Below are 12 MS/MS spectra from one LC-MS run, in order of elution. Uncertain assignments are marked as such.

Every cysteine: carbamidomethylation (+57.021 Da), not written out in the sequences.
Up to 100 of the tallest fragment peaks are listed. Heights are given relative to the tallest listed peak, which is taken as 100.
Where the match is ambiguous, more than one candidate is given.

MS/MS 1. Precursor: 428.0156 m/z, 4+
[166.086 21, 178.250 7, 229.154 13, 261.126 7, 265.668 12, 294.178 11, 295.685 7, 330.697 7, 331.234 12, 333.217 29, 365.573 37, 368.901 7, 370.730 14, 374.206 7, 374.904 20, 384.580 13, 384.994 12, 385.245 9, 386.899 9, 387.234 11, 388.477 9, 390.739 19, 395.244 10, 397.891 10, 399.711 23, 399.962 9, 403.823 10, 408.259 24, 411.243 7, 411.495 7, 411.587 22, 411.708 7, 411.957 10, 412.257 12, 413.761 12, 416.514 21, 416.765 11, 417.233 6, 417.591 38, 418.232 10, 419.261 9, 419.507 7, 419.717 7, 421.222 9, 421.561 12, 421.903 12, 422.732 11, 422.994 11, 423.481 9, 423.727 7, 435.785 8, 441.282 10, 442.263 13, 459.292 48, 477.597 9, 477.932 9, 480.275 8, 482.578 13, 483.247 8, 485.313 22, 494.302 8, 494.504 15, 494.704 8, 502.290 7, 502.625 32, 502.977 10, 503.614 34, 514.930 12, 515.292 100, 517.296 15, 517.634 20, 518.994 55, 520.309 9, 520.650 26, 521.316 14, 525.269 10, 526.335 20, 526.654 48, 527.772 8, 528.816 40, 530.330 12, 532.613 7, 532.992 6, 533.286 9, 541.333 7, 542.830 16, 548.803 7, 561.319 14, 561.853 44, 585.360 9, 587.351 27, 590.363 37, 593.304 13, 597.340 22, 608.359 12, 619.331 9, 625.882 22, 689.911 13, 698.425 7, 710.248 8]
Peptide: GPTIKKGAKAVAGAQKAL, confident, 99%
Chemical formula: C76H137N23O21 | Monoisotopic mass: 1708.0359 Da | Precursor mass error: -1.5 ppm | Bonds covered: 12 of 17 | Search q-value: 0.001 | Protein: Chitinase (CHLRE_10g458350v5, A0A2K3DBP7)
Assignments: 518.994: y16+++, 459.292: y4, 526.654: b17+++, 561.853: b12++, 417.591: b14+++, 590.363: b13++, 587.351: y6, 625.882: b14++, 485.313: y15+++, 374.904: b12+++, 526.335: b11++, 542.830: y12++, 689.911: b15++, 442.263: y4-NH3, 265.668: y5++, 530.330: y5, 331.234: y3, 413.761: y17++++, 294.178: y6++, 441.282: b9++, 502.977: b16+++

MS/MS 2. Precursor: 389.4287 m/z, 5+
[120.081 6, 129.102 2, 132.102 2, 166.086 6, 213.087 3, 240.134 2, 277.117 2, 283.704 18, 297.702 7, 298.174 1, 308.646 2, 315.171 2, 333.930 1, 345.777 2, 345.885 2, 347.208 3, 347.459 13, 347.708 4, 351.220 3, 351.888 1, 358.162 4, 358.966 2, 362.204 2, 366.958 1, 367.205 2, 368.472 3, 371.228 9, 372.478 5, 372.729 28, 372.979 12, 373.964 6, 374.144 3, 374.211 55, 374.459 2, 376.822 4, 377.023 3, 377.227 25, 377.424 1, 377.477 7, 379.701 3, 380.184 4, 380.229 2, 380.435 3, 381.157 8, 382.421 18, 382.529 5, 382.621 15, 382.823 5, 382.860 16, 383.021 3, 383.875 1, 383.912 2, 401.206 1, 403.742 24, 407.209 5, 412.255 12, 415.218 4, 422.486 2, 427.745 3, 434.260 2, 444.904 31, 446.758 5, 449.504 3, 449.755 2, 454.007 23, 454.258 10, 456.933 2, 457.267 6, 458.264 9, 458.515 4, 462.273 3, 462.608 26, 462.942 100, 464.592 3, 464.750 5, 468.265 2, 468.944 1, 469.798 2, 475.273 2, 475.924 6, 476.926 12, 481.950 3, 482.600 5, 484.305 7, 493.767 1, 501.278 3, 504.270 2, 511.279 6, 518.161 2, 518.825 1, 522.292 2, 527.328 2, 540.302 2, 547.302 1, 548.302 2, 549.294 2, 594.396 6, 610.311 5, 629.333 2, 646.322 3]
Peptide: KKIGALPDVEKSKDSKSL, confident, 99%
Chemical formula: C85H151N23O28 | Monoisotopic mass: 1942.1099 Da | Precursor mass error: -1.4 ppm | Bonds covered: 8 of 17 | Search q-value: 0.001 | Protein: Large ribosomal subunit protein uL4 C-terminal domain-containing protein (CHLRE_09g397697v5, A8J0I0)
Assignments: 374.211: y10+++, 444.904: y12+++, 403.742: b8-NH3++, 412.255: b8++, 297.702: b6-NH3++, 511.279: y9++, 594.396: b6-NH3, 482.600: y13+++, 446.758: y8++, 434.260: y4, 132.102: y1, 129.102: b2++, 298.174: y8+++

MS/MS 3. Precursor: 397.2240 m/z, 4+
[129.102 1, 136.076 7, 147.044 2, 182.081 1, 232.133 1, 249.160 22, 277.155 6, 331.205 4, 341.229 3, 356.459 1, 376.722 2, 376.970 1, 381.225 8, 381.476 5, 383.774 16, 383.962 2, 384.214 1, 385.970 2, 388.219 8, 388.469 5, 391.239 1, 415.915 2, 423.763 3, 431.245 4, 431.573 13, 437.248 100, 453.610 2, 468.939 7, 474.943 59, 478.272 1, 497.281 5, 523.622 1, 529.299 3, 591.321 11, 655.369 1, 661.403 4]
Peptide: YIKSTM(ox)GKPIRIY, confident, 99%
Chemical formula: C73H120N18O19S | Monoisotopic mass: 1584.8698 Da | Precursor mass error: -1.8 ppm | Bonds covered: 8 of 12 | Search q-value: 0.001
Assignments: 437.248: y11+++, 474.943: y12+++, 249.160: a2, 591.321: y10++, 381.225: p-CH4SO++++, 388.219: b3-NH3, 136.076: imm(Y), 468.939: b12+++, 277.155: b2, 381.476: p-CH4SO++++ 13C, 497.281: y8++, 431.245: b11+++, 661.403: y5, 331.205: y5++, 423.763: y7++, 529.299: p+++, 356.459: y12++++, 182.081: y1, 655.369: y11++

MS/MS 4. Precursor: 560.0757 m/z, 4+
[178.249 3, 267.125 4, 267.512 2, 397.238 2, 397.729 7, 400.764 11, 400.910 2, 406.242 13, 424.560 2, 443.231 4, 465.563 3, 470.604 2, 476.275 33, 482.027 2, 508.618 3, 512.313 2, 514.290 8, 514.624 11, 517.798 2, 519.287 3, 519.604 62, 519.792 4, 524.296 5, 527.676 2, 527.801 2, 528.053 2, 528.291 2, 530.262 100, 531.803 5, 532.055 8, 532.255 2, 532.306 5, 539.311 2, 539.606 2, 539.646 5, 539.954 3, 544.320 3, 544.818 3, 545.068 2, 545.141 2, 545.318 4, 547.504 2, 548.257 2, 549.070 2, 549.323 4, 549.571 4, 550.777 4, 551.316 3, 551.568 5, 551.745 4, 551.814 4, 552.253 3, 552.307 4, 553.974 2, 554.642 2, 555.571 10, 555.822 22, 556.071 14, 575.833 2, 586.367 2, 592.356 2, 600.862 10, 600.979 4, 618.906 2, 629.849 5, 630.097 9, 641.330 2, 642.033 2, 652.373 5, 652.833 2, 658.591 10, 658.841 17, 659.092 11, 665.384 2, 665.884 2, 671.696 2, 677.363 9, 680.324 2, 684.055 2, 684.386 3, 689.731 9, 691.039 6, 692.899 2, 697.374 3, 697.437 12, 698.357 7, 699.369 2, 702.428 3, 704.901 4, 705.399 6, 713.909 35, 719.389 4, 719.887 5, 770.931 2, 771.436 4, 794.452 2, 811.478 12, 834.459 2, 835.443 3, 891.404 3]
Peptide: GILREKNPELTGERRRTVL, fairly confident, 90%
Chemical formula: C95H169N33O29 | Monoisotopic mass: 2236.2764 Da | Precursor mass error: -1.2 ppm | Bonds covered: 7 of 18 | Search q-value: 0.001 | Protein: Eukaryotic translation initiation factor 2 subunit beta (CHLRE_12g531550v5, A0A2K3D4U8)
Assignments: 713.909: y12++, 476.275: y12+++, 555.822: p-NH3++++, 556.071: p-NH3++++ 13C, 406.242: b7++, 697.437: b6, 811.478: b7, 514.624: y13+++ 13C, 400.764: y6++, 555.571: p-H2O++++, 600.862: y10++, 689.731: y17+++, 514.290: y13+++, 397.729: b7-NH3++, 705.399: y12-NH3++, 719.887: b13++ 13C, 704.901: y12-H2O++, 519.792: b9++ 13C, 719.389: b13++, 519.287: b9++, 544.818: y9++ 13C, 544.320: y9++, 397.238: b7-H2O++, 665.884: y11++ 13C, 794.452: b7-NH3, 665.384: y11++, 267.512: y6+++, 400.910: y10+++, 575.833: b10++, 528.291: int REKN, 770.931: y13++

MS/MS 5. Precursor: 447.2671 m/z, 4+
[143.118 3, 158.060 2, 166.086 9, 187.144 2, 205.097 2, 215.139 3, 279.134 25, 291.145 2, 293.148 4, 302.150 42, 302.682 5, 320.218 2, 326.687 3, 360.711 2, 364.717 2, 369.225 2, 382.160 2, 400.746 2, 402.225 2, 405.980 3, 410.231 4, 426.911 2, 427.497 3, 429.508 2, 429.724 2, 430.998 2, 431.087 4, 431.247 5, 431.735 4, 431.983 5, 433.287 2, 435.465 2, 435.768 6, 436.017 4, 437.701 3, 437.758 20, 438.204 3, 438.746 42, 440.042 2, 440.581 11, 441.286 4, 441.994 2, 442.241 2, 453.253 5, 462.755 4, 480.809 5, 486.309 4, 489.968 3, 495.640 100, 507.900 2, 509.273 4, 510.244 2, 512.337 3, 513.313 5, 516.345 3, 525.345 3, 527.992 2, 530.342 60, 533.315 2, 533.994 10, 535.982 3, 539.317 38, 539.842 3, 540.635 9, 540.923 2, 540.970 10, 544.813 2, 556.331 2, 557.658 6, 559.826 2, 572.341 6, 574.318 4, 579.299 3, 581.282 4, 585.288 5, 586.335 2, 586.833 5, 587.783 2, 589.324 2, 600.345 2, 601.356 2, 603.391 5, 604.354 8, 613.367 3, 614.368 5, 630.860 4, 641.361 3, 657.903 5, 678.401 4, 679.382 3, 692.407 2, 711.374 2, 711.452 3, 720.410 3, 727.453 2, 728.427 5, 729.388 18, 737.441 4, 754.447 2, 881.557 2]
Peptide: AVARKLLEPVKAAHPW, confident, 99%
Chemical formula: C84H136N24O19 | Monoisotopic mass: 1785.0414 Da | Precursor mass error: -1.2 ppm | Bonds covered: 9 of 15 | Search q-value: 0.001 | Protein: Cytochrome c peroxidase, mitochondrial (CHLRE_09g401886v5, A0A2K3DF40)
Assignments: 495.640: b14+++, 530.342: b10-H2O++, 302.150: y2, 539.317: y14+++, 604.354: int PVKAAH, 572.341: y15+++, 453.253: y8++, 603.391: b11++, 480.809: b9-H2O++, 581.282: y5, 574.318: y10++, 441.286: b8++, 630.860: y11++, 143.118: a2, 881.557: b8, 527.992: b15+++, 320.218: b6++, 291.145: y5++, 510.244: y4, 205.097: y1, 429.508: y15++++

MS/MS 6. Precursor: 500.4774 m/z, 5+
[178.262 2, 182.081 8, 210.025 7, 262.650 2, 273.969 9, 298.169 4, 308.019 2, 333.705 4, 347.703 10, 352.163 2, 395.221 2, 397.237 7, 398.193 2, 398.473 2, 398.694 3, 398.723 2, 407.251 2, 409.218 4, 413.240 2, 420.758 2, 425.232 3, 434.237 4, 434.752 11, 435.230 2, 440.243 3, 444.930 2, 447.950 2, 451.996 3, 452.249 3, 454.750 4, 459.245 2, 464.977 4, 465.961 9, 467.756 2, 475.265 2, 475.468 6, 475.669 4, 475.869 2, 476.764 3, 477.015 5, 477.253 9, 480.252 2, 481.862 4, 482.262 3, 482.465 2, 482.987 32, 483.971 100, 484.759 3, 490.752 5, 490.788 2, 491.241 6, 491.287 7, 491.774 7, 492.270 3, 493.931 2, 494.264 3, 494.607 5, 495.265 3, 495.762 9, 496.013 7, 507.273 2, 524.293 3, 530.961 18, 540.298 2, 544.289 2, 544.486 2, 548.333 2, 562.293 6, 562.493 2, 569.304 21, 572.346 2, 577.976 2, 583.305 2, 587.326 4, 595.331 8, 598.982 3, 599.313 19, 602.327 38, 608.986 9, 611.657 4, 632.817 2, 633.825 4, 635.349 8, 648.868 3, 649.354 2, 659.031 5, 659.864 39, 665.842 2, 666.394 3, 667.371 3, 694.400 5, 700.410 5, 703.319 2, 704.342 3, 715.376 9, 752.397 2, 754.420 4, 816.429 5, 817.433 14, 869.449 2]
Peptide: AGRAPAAVVDPLAPEEEGRRARPL, tentative, 60%; alternatively other, tentative, 40%
Assignments: 602.327: y16+++, 569.304: y15+++, 530.961: y14+++, 347.703: b8++, 595.331: b7, 635.349: y17+++, 397.237: b9++, 694.400: b8, 659.031: y18+++, 454.750: b10++, 298.169: b7++, 524.293: b6, 262.650: b6++

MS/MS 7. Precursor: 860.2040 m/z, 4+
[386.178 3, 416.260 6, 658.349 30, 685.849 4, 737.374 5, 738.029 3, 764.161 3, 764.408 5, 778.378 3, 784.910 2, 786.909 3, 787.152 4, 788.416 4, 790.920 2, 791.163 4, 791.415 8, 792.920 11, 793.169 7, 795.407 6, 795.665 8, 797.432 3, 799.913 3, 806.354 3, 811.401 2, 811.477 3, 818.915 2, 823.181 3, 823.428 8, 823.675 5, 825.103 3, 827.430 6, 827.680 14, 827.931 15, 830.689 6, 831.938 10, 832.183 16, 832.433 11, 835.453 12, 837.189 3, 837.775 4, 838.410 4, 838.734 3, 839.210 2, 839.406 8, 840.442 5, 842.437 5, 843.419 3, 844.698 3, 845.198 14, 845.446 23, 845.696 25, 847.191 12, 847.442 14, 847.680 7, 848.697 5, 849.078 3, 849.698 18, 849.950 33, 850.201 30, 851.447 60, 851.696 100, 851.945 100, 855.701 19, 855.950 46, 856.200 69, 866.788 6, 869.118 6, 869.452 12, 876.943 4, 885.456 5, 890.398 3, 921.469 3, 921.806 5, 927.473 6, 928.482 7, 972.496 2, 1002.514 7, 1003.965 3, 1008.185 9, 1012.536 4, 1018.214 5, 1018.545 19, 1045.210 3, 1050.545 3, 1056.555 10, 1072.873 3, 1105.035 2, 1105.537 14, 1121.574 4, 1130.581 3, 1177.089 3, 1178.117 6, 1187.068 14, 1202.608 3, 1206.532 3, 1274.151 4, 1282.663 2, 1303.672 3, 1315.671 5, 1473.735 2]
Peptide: NRDVGAARSRISGLEGELAAQRASNAELERQL, fairly confident, 90%
Chemical formula: C140H241N51O50 | Monoisotopic mass: 3436.7883 Da | Precursor mass error: -0.4 ppm | Bonds covered: 11 of 31 | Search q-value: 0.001 | Protein: Uncharacterized protein (CHLRE_06g278255v5, A0A2K3DPC8)
Assignments: 856.200: p-NH3++++ 13C, 855.950: p-NH3++++, 855.701: p-H2O++++, 1018.545: y29+++ 13C, 835.453: y15++, 1056.555: y30+++, 1008.185: b29+++, 928.482: y17++, 1178.117: y22++, 416.260: y3, 927.473: b9, 866.788: y24+++, 1018.214: y29+++, 840.442: b8, 837.775: y23+++, 1012.536: b20++, 1121.574: y21++, 386.178: b3, 1130.581: y10

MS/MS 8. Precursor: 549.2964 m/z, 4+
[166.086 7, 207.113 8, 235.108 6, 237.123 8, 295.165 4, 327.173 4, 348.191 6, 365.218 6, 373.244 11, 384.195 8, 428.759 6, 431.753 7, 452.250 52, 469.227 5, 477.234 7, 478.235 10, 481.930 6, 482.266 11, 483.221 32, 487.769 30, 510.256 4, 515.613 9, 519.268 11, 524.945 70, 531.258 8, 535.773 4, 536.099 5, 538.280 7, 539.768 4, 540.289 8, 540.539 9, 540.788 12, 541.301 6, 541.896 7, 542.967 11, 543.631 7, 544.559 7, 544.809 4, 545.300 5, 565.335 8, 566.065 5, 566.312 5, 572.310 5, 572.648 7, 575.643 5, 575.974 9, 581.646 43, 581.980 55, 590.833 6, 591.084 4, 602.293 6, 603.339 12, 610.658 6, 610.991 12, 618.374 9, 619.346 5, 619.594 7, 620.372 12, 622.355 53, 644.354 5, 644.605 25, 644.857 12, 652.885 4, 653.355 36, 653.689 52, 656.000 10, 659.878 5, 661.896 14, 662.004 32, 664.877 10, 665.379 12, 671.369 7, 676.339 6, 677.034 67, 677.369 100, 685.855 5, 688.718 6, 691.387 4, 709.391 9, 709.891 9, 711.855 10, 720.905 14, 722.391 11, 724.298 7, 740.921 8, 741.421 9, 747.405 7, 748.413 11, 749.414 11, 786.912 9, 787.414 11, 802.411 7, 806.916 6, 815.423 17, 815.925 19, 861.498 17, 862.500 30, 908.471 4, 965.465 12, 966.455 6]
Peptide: VM(ox)RKGPLVVFANDEGISKAF, fairly confident, 90%
Chemical formula: C99H160N26O28S | Monoisotopic mass: 2193.1616 Da | Precursor mass error: -2.3 ppm | Bonds covered: 9 of 19 | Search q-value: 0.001 | Protein: Large ribosomal subunit protein uL4 C-terminal domain-containing protein (CHLRE_09g397697v5, A8J0I0)
Assignments: 677.369: b19+++ 13C, 524.945: b14+++, 677.034: b19+++, 581.980: b16+++ 13C, 622.355: y6, 653.689: b18+++ 13C, 452.250: y4, 581.646: b16+++, 653.355: b18+++, 487.769: y18++++, 815.925: b15++ 13C, 815.423: b15++, 610.991: b17+++ 13C, 665.379: b12++ 13C, 722.391: b13++, 787.414: b14++ 13C, 482.266: b13+++ 13C, 664.877: b12++, 786.912: b14++, 237.123: y2, 565.335: y5, 166.086: y1, 481.930: b13+++, 348.191: y3-NH3, 365.218: y3, 806.916: b15-NH3++, 610.658: b17+++

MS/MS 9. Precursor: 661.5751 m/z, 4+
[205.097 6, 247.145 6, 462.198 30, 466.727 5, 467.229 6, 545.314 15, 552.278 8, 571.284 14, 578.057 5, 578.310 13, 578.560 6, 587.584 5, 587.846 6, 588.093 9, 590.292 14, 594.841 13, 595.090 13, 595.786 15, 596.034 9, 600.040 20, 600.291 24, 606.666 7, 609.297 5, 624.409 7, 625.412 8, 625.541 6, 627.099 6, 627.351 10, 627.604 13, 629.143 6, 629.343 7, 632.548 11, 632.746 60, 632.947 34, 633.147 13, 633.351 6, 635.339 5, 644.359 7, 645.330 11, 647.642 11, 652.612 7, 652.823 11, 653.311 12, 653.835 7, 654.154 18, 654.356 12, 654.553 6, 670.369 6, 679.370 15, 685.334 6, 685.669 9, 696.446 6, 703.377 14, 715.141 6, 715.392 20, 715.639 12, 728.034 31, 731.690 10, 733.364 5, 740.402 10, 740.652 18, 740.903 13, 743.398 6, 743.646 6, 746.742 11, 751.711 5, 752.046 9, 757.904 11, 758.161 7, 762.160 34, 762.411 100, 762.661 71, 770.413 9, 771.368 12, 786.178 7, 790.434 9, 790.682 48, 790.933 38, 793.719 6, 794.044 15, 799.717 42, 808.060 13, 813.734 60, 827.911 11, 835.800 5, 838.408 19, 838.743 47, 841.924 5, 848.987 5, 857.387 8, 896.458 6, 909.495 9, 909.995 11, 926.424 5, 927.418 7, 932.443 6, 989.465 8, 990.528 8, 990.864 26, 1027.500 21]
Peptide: FVPPSSGGGGGGQAAKDALGNDIKAGEW, fairly confident, 90%
Chemical formula: C115H175N33O39 | Monoisotopic mass: 2642.2725 Da | Precursor mass error: -0.5 ppm | Bonds covered: 9 of 27 | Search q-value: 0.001 | Protein: Cytochrome b6-f complex iron-sulfur subunit, chloroplastic (petC, P49728)
Assignments: 813.734: b27+++, 799.717: y26+++, 728.034: b24+++, 462.198: y4, 600.291: y26++++ 13C, 1027.500: b23++, 600.040: y26++++, 590.292: y5, 703.377: y6, 771.368: b18++, 827.911: b19++, 752.046: b25+++ 13C, 989.465: y9, 205.097: y1, 247.145: b2, 932.443: y8, 466.727: y8++, 751.711: b25+++

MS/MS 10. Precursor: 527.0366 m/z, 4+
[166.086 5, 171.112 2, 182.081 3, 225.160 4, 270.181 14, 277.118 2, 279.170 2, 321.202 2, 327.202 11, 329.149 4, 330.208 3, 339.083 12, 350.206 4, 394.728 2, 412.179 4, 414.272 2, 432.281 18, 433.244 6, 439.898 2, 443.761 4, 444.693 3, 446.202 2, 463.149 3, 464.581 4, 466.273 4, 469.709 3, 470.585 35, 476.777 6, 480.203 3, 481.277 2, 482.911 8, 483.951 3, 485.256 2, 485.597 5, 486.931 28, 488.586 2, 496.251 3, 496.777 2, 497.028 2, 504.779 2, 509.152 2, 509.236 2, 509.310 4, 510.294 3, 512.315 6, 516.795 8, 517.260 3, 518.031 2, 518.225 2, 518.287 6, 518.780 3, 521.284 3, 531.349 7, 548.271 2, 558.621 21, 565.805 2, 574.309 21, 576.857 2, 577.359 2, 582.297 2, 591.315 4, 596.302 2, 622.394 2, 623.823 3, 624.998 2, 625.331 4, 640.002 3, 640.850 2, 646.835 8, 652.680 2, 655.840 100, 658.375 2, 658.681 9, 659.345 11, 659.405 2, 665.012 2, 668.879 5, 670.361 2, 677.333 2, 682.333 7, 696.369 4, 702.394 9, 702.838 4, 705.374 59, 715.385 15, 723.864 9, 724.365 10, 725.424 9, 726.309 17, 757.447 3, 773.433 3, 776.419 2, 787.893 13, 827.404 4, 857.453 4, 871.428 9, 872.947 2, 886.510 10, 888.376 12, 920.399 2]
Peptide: GIFERSGKEELAEQVAKTL, confident, 99%
Chemical formula: C92H153N25O31 | Monoisotopic mass: 2104.1164 Da | Precursor mass error: +0.4 ppm | Bonds covered: 9 of 18 | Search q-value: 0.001 | Protein: S1 motif domain-containing protein (CHLRE_10g428750v5, A0A2K3D9Q2)
Assignments: 558.621: b15+++, 432.281: y4, 787.893: b14++, 659.345: b12++, 724.365: b13++ 13C, 723.864: b13++, 658.681: b18+++, 482.911: b13+++, 531.349: y5, 625.331: b17+++ 13C, 623.823: b11++, 330.208: y6++, 624.998: b17+++, 171.112: b2, 321.202: y6-H2O++, 872.947: b16++, 582.297: b16+++, 394.728: y7++, 659.405: y6, 414.272: y4-H2O, 439.898: b12+++

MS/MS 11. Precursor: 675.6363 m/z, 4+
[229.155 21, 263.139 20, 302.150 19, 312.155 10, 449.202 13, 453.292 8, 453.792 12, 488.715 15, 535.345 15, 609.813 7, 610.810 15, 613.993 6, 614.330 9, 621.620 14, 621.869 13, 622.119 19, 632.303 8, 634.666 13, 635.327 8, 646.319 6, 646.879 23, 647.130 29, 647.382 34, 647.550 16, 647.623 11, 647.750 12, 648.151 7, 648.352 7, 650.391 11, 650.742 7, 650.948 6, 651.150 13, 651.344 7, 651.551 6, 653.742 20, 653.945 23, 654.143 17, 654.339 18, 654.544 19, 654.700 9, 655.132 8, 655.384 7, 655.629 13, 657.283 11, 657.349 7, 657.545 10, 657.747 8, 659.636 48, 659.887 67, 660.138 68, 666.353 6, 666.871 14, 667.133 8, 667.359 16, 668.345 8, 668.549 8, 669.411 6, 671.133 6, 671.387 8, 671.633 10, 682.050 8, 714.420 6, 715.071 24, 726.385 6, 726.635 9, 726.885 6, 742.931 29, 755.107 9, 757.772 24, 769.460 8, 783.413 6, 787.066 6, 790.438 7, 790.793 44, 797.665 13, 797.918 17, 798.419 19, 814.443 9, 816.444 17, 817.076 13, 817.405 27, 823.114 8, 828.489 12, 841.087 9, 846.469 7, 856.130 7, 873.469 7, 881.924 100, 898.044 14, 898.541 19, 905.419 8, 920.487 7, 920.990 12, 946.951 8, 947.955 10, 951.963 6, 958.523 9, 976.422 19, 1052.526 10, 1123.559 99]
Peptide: DTIVKVKGGGLM(ox)GQTEAIRLGISRAL, fairly confident, 90%
Chemical formula: C116H207N35O36S | Monoisotopic mass: 2698.5164 Da | Precursor mass error: -0.1 ppm | Bonds covered: 13 of 25 | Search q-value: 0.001 | Protein: Small ribosomal subunit protein uS9c (rps9, O20029)
Assignments: 660.138: p-CH4SO++++ 13C2, 659.887: p-CH4SO++++ 13C, 659.636: p-CH4SO++++, 790.793: y23+++, 647.382: y25++++ 13C2, 647.130: y25++++ 13C, 742.931: y14++, 757.772: y22+++, 715.071: y21+++, 646.879: y25++++, 898.541: b9, 622.119: y24++++ 13C2, 816.444: y15++, 535.345: y10++, 621.620: y24++++, 621.869: y24++++ 13C, 828.489: y24+++, 650.391: y12++, 671.633: p-H2O++++ 13C2, 312.155: b3-H2O, 958.523: y19++, 671.387: p-H2O++++ 13C, 682.050: y20+++, 714.420: y13++, 671.133: p-H2O++++

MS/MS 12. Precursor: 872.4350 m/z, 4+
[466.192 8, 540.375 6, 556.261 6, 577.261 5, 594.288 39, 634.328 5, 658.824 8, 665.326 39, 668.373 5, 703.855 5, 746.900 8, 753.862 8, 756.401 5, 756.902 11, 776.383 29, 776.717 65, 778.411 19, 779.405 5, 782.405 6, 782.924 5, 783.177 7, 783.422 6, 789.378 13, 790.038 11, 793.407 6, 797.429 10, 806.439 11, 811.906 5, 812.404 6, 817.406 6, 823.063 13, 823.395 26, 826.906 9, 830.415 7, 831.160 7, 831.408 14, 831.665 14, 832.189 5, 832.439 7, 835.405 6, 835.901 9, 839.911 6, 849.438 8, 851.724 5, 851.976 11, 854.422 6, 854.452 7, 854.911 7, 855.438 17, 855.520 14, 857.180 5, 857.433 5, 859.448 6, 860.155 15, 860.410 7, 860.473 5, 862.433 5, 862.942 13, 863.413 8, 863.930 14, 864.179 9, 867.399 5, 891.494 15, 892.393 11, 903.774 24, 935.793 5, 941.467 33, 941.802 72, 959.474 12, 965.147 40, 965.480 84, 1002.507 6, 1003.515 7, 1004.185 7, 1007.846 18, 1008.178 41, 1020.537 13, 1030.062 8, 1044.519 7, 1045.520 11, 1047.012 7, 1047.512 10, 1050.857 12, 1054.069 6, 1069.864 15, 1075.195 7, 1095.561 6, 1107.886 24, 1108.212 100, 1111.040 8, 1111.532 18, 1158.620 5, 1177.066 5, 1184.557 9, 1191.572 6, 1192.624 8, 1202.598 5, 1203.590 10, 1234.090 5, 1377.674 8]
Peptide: GAEVHNVEFQPGSGGQLARSAGAM(ox)VEILAKEGNF, fairly confident, 90%
Chemical formula: C150H236N44O50S | Monoisotopic mass: 3485.6998 Da | Precursor mass error: +3.2 ppm | Bonds covered: 13 of 33 | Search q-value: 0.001 | Protein: Large ribosomal subunit protein uL2c (rpl2, Q8HTL2)
Assignments: 965.480: b29+++ 13C, 941.802: b28+++ 13C, 1008.178: b30+++ 13C, 965.147: b29+++, 594.288: y5, 665.326: y6, 941.467: b28+++, 823.395: b25+++ 13C, 1107.886: b33+++, 903.774: b27+++, 778.411: y7, 1111.532: b23++ 13C, 1007.846: b30+++, 891.494: y8, 1069.864: b32+++, 1020.537: y9, 823.063: b25+++, 1050.857: b31+++, 790.038: b24+++, 1047.512: b21++ 13C, 1184.557: b24++, 1377.674: y13-NH3, 1111.040: b23++, 466.192: y4, 1003.515: y9-NH3, 1047.012: b21++, 556.261: b10++, 577.261: y5-NH3, 1234.090: b25++

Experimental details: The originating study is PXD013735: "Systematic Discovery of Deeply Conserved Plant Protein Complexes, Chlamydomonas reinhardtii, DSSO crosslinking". Species of origin: Chlamydomonas reinhardtii. Sample conditions: run type: fraction series; strain: UTEX 90; material: whole-cell native extract; treatment: DSSO crosslinking (0.5 mM, 1 hour); extract: size exclusion chromatography fraction of native extract; fraction: SEC fraction 6. Proteins were digested with chymotrypsin. MS instrument: Orbitrap Fusion Lumos | fragmentation: CID.